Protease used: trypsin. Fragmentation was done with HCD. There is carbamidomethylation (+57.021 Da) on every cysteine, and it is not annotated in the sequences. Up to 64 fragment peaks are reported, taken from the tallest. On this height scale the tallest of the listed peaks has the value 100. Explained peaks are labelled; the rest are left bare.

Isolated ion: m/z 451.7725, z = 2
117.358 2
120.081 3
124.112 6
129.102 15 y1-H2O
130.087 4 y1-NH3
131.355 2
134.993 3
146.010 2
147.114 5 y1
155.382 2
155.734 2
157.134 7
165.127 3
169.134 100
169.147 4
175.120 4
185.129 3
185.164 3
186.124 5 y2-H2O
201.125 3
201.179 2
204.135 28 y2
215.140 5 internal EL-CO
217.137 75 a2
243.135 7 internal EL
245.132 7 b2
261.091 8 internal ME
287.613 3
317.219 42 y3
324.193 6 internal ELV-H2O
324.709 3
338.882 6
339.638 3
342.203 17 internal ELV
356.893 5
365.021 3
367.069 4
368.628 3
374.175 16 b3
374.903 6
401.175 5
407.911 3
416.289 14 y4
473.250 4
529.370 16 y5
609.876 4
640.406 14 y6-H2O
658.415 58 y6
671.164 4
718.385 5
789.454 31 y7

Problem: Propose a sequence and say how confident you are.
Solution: IMELVLGK [very strong, 99%]